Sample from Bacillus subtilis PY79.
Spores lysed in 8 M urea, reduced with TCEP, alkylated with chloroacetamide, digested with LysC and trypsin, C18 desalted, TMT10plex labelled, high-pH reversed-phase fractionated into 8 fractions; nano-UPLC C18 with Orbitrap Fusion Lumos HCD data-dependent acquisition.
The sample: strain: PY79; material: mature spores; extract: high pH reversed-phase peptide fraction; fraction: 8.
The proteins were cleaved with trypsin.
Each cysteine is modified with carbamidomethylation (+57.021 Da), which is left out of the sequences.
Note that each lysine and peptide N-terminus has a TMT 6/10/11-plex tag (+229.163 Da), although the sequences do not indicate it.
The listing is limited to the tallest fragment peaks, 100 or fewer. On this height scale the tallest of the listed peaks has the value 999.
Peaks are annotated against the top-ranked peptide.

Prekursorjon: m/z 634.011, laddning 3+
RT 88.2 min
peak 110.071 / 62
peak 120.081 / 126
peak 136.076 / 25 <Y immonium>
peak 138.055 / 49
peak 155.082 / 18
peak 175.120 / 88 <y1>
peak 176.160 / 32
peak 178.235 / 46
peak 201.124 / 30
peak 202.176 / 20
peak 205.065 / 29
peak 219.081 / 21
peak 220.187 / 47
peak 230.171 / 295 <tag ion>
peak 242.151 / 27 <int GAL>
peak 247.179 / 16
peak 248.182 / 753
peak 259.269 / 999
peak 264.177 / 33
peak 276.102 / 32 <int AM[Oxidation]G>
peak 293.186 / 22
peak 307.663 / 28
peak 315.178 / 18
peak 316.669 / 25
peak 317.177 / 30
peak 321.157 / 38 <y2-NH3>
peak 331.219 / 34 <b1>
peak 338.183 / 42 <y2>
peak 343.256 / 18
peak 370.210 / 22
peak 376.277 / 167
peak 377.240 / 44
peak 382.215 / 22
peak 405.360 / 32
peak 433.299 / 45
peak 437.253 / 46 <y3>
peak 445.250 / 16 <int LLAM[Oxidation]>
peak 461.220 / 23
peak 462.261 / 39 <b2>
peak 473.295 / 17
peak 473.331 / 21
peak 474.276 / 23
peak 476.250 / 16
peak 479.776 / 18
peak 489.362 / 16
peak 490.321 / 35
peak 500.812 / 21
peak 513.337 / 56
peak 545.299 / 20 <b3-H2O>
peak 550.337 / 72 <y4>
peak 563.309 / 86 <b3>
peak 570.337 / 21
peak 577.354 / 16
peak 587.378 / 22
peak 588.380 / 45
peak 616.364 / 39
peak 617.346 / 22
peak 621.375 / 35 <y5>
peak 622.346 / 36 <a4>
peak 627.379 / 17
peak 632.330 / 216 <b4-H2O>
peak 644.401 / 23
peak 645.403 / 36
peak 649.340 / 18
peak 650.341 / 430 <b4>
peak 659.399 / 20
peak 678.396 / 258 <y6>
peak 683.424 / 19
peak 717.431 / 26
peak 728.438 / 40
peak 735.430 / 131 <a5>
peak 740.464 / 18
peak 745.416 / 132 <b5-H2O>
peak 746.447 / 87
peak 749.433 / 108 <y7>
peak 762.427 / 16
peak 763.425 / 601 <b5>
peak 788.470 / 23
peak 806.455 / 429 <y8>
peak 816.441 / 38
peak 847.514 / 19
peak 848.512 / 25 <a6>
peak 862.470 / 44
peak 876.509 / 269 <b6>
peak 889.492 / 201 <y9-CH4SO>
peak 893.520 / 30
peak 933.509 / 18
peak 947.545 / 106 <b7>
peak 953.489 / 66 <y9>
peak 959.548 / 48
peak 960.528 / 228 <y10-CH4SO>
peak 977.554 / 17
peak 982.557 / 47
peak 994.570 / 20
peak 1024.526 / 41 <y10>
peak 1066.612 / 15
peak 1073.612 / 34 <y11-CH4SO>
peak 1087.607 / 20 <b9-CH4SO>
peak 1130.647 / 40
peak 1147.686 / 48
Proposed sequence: TMTSLLAM[Oxidation]GAGALVYR
Certainty: very high, 99%
Mods: oxidation on M8 | Chemical formula: C80[13C]4H143N20[15N]O24S2 | Calculated monoisotopic mass: 1899.0161 Da | Intensity explained: 52% | Protein match: Uncharacterized protein YrzQ (yrzQ, C0H461) | Protein positions: 4-19 | Precursor neutral mass: 1899.011 Da | Order not shown by the fragments: none